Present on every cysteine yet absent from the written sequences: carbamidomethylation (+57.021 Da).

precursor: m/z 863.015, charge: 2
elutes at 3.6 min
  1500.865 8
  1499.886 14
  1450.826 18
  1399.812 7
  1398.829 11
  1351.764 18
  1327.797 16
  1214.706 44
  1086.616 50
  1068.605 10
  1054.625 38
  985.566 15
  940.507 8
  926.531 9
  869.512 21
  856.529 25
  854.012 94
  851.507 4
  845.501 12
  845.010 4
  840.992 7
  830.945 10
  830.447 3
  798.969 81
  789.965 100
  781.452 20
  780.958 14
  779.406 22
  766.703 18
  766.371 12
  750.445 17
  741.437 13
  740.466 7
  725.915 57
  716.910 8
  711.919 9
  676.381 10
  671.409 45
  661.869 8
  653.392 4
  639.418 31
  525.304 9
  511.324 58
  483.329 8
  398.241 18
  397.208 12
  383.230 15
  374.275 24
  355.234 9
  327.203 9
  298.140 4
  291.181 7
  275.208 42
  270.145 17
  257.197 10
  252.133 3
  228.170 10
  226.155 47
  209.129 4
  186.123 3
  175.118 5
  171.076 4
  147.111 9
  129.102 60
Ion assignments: 129.102 -> y1-H2O; 147.111 -> y1; 186.123 -> internal GK; 209.129 -> b2-NH3; 226.155 -> b2; 228.170 -> internal VK; 252.133 -> internal PTA-H2O; 257.197 -> y2-H2O; 270.145 -> internal PTA; 275.208 -> y2; 298.140 -> internal PAE; 327.203 -> b3; 374.275 -> y3; 383.230 -> internal PTAI; 397.208 -> internal PAEV; 398.241 -> b4; 483.329 -> a5; 511.324 -> b5; 525.304 -> internal PAEVK; 639.418 -> b6; 653.392 -> y6-H2O; 671.409 -> y6; 676.381 -> b13++; 716.910 -> b14-H2O++; 725.915 -> b14++; 740.466 -> b7; 741.437 -> y14-H2O++; 750.445 -> y14++; 780.958 -> b15-H2O++; 781.452 -> b15-NH3++; 789.965 -> b15++; 798.969 -> y15++; 851.507 -> b8-H2O; 854.012 -> prec-H2O++; 856.529 -> y8; 869.512 -> b8; 926.531 -> b9; 985.566 -> y9; 1054.625 -> b10; 1068.605 -> y10-H2O; 1086.616 -> y10; 1214.706 -> y11; 1327.797 -> y12; 1351.764 -> b13; 1398.829 -> y13; 1450.826 -> b14; 1499.886 -> y14
Rank 1: KPTAIKTEGKPAEVKK - 99%
Calculated mass: 1724.0196 Da; Bond coverage: 13 of 15; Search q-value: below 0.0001; Protein match: Microtubule-associated protein 4 (MAP4, P27816); Location: 833-848; Stretches of unproven order: P11-E13

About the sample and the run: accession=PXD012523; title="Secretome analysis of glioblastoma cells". The sample comes from Homo sapiens. The study asks which proteins glioblastoma cells secrete under hypoxia in a PERK-dependent way. Conditioned serum-free media from LN308 cells were collected after 72 h under hypoxia or normoxia, with or without the PERK inhibitor GSK2606414, and analysed by label-free shotgun proteomics. Sample details: strain: LN308 glioblastoma cell line; material: conditioned medium (secretome); medium: serum-free DMEM; extract: ethanol-precipitated proteins, tryptic digest. Digestion enzyme: trypsin. The instrument was Q Exactive, and the fragmentation method was HCD.